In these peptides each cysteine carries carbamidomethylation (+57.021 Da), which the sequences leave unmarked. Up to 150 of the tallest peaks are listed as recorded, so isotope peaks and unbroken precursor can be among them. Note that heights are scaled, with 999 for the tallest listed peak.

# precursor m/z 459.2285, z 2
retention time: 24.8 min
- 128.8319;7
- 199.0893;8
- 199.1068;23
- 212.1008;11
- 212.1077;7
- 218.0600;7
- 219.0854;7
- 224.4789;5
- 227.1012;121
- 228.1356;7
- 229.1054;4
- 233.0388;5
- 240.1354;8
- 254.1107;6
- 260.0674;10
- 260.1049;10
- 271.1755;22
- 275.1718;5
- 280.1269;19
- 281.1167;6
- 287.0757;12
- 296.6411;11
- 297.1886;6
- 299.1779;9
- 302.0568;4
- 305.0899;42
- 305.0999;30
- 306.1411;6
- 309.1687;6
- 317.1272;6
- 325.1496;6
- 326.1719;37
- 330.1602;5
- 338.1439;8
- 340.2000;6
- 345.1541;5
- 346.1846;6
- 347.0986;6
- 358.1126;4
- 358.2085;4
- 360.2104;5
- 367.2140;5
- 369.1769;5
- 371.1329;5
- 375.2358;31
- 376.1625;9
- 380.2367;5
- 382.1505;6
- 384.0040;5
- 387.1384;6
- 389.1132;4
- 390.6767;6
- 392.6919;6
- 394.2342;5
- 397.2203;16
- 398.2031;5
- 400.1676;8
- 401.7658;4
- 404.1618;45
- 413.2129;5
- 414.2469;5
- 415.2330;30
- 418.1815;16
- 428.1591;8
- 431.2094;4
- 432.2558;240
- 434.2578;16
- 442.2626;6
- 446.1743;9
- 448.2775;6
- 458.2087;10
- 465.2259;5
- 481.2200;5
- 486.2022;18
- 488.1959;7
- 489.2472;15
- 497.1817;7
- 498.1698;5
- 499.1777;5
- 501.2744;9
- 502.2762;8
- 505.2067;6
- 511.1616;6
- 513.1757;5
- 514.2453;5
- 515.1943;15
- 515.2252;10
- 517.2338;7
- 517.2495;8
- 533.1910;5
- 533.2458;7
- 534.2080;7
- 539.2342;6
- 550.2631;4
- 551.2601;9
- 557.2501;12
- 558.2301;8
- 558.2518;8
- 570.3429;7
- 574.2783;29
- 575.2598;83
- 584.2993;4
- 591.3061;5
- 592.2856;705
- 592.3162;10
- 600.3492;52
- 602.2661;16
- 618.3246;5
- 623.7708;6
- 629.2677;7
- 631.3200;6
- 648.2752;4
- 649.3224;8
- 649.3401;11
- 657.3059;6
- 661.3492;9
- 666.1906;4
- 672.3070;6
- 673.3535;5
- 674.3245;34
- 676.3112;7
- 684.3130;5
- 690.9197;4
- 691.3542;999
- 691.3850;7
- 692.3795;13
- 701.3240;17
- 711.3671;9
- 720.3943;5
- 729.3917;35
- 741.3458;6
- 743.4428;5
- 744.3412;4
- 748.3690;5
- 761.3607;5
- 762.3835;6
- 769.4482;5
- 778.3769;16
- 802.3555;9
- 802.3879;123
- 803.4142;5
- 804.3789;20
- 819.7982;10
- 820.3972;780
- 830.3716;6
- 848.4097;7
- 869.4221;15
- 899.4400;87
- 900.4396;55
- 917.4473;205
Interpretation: PEVCGSLR (very strong)
Mods: only the fixed ones; Calculated mass: 916.4437 Da; Mass error: -1.3 ppm; Matched intensity: 76%; Bonds covered: 5 of 7; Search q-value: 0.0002; Protein: Glutamine synthetase (glnA, A0A0H3C9D7); Protein positions: 409-416; Protein's organism: Caulobacter vibrioides; Observed mass: 916.442 Da; Peptide ends: one end was not made by the enzyme
Peaks accounted for:
375.2358  y3
432.2558  y4
592.2856  y5
691.3542  y6
346.1846  y6^2
820.3972  y7
227.1012  b2
326.1719  b3
486.2022  b4
271.1755  y2-17
358.2085  y3-17
414.2469  y4-18
415.2330  y4-17
574.2783  y5-18
575.2598  y5-17
674.3245  y6-17
802.3879  y7-18
199.1068  a2
458.2087  a4
917.4473  precursor
218.0600  internal CG
260.1049  internal VC
305.0899  internal CGS
317.1272  internal VCG
404.1618  internal VCGS

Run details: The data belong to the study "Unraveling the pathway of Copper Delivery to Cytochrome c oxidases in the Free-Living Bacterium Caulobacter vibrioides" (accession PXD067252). The sample originates from Caulobacter vibrioides NA1000. Experimental condition: strain: NA1000; material: whole cells. Enzyme: trypsin. Which instrument? timsTOF Pro.